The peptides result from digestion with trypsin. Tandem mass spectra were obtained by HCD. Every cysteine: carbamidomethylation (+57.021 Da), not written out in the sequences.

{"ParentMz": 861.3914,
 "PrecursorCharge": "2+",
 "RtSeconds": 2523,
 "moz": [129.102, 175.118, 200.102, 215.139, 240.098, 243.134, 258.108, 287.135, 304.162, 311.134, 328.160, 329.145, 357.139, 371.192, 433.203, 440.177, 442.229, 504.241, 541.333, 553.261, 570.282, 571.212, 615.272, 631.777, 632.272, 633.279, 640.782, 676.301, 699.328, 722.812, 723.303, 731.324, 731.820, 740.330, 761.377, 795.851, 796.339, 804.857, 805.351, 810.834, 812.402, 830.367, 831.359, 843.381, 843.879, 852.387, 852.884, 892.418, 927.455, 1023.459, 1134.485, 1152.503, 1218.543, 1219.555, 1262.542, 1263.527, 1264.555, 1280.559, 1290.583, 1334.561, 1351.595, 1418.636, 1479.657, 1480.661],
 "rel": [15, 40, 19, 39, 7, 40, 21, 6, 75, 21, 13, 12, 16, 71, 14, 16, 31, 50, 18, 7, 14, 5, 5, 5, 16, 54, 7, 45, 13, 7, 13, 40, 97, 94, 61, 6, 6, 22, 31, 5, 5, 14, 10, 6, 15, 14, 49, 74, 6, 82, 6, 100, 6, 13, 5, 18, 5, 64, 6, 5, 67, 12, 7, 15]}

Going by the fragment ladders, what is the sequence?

The precursor appears at m/z 861.3914 with charge 2+; its neutral mass is 1720.768 Da.

y ladder from the C-terminus, baseline water + proton = 19.018:
y1 175.118: +156.100 = R
y2 304.162: +129.044 = E
y3 433.203: +129.041 = E
y4 504.241: +71.038 = A
y5 633.279: +129.038 = E
y6 761.377: +128.098 = K
y7 892.418: +131.041 = M
y8 1023.459: +131.041 = M
y9 1152.503: +129.044 = E
y10 1280.559: +128.056 = Q
y11 1351.595: +71.036 = A
y12 1479.657: +128.062 = Q
Remainder from the last y ion to MH+: 242.12 = possibly E + L/I, or K + N, or N + Q (order not shown)

Reading from the N-terminal end, the b series starts at a proton (1.007):
b2 243.134: +242.127 = possibly E + L/I, or K + N (order not shown)
b3 371.192: +128.058 = Q
b4 442.229: +71.037 = A
b5 570.282: +128.053 = Q
b6 699.328: +129.046 = E
b7 830.367: +131.039 = M
b 1218.543: +388.176 = a stretch of undetermined residues
b 1418.636: +200.093 = possibly A + E (order not shown)
Mass difference, last b ion to MH+ minus H2O: 285.13 = possibly E + R, or V + W (order not shown)

These steps get as far as <gap 242.127>QAQEMMKEAEER, leaving the gaps open.

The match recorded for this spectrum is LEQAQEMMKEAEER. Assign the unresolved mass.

242.127: LE, 242.127 by calculation
Calculated mass 1720.776 Da; observed 1720.768 Da.

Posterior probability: 99%
Fragment matches:
* 175.118 = y1
* 200.102 = int. QA
* 215.139 = a2
* 240.098 = int. EQ-H2O
* 243.134 = b2
* 258.108 = int. EQ
* 287.135 = y2-NH3
* 304.162 = y2
* 311.134 = int. EQA-H2O
* 328.160 = int. QAQ
* 329.145 = int. EQA
* 371.192 = b3
* 433.203 = y3
* 442.229 = b4
* 504.241 = y4
* 553.261 = b5-NH3
* 570.282 = b5
* 615.272 = y5-H2O
* 631.777 = y10-H2O(2+)
* 632.272 = y10-NH3(2+)
* 633.279 = y5
* 640.782 = y10(2+)
* 676.301 = y11(2+)
* 699.328 = b6
* 731.324 = y12-H2O(2+)
* 731.820 = y12-NH3(2+)
* 740.330 = y12(2+)
* 761.377 = y6
* 795.851 = y13-H2O(2+)
* 796.339 = y13-NH3(2+)
* 804.857 = y13(2+)
* 805.351 = y13(2+)+i
* 830.367 = b7
* 852.387 = precursor-H2O(2+)
* 852.884 = precursor-NH3(2+)
* 892.418 = y7
* 1023.459 = y8
* 1134.485 = y9-H2O
* 1152.503 = y9
* 1218.543 = b10
* 1262.542 = y10-H2O
* 1263.527 = y10-NH3
* 1280.559 = y10
* 1334.561 = y11-NH3
* 1351.595 = y11
* 1418.636 = b12
* 1479.657 = y12